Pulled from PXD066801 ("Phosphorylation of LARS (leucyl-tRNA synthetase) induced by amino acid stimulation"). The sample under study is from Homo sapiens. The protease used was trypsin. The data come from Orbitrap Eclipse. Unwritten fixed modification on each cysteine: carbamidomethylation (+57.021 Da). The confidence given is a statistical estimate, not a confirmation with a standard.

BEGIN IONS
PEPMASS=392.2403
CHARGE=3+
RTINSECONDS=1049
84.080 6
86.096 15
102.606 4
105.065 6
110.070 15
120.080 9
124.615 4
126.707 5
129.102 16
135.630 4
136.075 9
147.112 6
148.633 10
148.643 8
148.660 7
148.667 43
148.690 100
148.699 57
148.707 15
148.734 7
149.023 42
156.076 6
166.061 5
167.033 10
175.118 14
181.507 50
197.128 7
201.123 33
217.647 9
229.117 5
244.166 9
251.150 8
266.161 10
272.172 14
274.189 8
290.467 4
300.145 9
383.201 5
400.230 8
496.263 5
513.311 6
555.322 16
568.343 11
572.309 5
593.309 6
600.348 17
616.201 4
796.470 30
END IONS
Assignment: IHKPVSLQPR (confidence 0.99)
Molecular formula: C53H91N17O13
Precursor error: +0.7 ppm
Backbone bonds with an ion: 7 of 9
Measured neutral mass: 1173.699 Da
Peptide ends: one end was not made by the enzyme
Stretches of unproven order: I1-H2, P4-V5
Peaks accounted for:
ion	m/z
imm(K-NH3)	84.080
imm(L/I)	86.096
imm(H)	110.070
y1+	175.118
b2+	251.150
y7+++	266.161
y2+	272.172
y3-NH3+	383.201
y3+	400.230
y4+	513.311
y5+	600.348
y7+	796.470